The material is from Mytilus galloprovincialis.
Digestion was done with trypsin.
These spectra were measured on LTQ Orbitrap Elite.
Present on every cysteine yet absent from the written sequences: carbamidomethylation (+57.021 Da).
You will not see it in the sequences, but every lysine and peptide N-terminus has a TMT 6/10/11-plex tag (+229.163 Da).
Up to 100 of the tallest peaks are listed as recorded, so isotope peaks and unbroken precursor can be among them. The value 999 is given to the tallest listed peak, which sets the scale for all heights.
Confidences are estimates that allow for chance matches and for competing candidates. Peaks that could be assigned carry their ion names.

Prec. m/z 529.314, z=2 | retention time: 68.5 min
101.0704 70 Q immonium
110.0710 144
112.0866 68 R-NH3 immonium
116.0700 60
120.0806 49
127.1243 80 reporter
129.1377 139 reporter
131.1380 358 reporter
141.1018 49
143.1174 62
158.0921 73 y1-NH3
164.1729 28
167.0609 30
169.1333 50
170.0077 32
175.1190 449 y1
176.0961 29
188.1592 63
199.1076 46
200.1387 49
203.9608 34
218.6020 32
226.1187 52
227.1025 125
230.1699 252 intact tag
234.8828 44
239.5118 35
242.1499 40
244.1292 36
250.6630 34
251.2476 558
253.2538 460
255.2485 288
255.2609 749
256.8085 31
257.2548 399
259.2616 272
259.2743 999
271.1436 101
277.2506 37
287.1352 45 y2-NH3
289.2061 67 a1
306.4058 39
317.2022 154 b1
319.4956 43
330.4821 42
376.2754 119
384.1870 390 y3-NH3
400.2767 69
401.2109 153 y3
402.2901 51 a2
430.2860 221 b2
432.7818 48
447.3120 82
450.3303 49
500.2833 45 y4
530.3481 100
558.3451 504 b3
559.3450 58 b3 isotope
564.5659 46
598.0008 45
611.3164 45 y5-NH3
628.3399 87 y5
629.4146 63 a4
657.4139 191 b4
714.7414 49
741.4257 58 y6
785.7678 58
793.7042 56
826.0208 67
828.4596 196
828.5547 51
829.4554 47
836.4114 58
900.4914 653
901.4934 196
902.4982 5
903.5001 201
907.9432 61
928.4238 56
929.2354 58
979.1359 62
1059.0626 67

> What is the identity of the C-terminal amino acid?
R (arginine).

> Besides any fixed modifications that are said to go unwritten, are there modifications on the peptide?
No modifications to list.

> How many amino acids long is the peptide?
The peptide has 7 residues.

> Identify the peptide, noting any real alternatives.
SIQVPER
Probability: 95%

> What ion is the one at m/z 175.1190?
Peak at m/z 175.1190, assigned y1: the last residue (R), charge 1+.